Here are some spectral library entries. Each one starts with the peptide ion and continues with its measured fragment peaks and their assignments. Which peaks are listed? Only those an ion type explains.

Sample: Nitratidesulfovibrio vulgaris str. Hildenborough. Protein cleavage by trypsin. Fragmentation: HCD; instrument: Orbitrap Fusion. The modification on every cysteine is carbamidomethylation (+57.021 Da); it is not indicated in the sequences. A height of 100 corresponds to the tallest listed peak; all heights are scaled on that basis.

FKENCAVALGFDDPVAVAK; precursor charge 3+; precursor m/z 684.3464
mz = 120.081, RelativeIntensity = 100, label = imm. F
mz = 129.103, RelativeIntensity = 25, label = y1-H2O
mz = 147.113, RelativeIntensity = 10, label = y1
mz = 244.167, RelativeIntensity = 15, label = y5++
mz = 584.379, RelativeIntensity = 69, label = y6
mz = 699.406, RelativeIntensity = 13, label = y7
mz = 750.326, RelativeIntensity = 34, label = b6
mz = 814.433, RelativeIntensity = 36, label = y8
mz = 920.431, RelativeIntensity = 47, label = b8
mz = 1018.520, RelativeIntensity = 64, label = y10
Assignment confidence: 0.99

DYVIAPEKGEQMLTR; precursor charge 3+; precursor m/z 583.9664
mz = 102.055, RelativeIntensity = 11, label = imm. E
mz = 136.076, RelativeIntensity = 43, label = imm. Y
mz = 175.120, RelativeIntensity = 14, label = y1
mz = 187.073, RelativeIntensity = 12, label = int(GE)
mz = 251.104, RelativeIntensity = 82, label = a2
mz = 279.100, RelativeIntensity = 80, label = b2
mz = 378.168, RelativeIntensity = 19, label = b3
mz = 481.760, RelativeIntensity = 17, label = y8++
mz = 594.811, RelativeIntensity = 100, label = y10++
mz = 630.330, RelativeIntensity = 41, label = y11++
mz = 834.418, RelativeIntensity = 50, label = y7
Assignment confidence: 0.99

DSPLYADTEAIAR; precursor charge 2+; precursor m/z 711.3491
mz = 136.076, RelativeIntensity = 3, label = imm. Y
mz = 175.072, RelativeIntensity = 4, label = a2
mz = 175.120, RelativeIntensity = 4, label = y1
mz = 183.150, RelativeIntensity = 33, label = int(PL-CO)
mz = 211.145, RelativeIntensity = 26, label = int(PL)
mz = 246.157, RelativeIntensity = 4, label = y2
mz = 282.109, RelativeIntensity = 27, label = b3-H2O
mz = 300.119, RelativeIntensity = 7, label = b3
mz = 374.209, RelativeIntensity = 4, label = int(PLY)
mz = 413.204, RelativeIntensity = 12, label = b4
mz = 430.279, RelativeIntensity = 5, label = y4
mz = 560.277, RelativeIntensity = 3, label = int(PLYAD)
mz = 610.322, RelativeIntensity = 17, label = y11++
mz = 660.372, RelativeIntensity = 20, label = y6
mz = 775.396, RelativeIntensity = 38, label = y7
mz = 846.435, RelativeIntensity = 77, label = y8
mz = 1009.499, RelativeIntensity = 100, label = y9
mz = 1122.586, RelativeIntensity = 19, label = y10
mz = 1219.637, RelativeIntensity = 3, label = y11
Assignment confidence: 0.99